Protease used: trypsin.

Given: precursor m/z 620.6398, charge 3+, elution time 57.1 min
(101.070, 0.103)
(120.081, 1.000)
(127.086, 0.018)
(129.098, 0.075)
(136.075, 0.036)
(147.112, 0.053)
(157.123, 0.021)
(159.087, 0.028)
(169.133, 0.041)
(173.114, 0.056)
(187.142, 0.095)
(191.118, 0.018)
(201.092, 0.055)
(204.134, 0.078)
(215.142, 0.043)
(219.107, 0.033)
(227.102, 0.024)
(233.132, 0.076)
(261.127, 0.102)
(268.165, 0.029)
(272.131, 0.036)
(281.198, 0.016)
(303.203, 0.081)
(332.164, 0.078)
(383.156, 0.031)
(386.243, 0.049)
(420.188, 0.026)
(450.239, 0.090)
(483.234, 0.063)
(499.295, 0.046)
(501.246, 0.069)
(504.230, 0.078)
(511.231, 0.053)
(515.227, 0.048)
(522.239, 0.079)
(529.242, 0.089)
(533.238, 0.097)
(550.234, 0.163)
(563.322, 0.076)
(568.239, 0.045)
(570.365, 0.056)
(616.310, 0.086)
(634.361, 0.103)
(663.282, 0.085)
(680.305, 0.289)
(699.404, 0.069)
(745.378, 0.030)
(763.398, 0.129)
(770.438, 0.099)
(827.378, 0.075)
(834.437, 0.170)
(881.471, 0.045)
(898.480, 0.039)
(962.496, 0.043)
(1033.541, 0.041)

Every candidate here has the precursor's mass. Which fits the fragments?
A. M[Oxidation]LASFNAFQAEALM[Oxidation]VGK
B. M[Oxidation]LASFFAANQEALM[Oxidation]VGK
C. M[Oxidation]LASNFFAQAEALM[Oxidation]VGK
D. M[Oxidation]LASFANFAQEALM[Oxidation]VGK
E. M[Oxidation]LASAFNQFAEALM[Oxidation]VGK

Answer: C
Matched b and y ions stand at 12 for A, 9 for B, 15 for C, 10 for D and 10 for E.

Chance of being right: 0.99
Annotated peaks:
101.070 → immonium Q
120.081 → immonium F
147.112 → y1
204.134 → y2
233.132 → a2
261.127 → b2
268.165 → b3-CH4SO
303.203 → y3
332.164 → b3
386.243 → y4-CH4SO
420.188 → ASNF internal
450.239 → y4
515.227 → b5-H2O
533.238 → b5
563.322 → y5
570.365 → y6-CH4SO
616.310 → b6-CH4SO
634.361 → y6
663.282 → b6-NH3
680.305 → b6
699.404 → y7-CH4SO
763.398 → y7
770.438 → y8-CH4SO
827.378 → b7
834.437 → y8
962.496 → y9
1033.541 → y10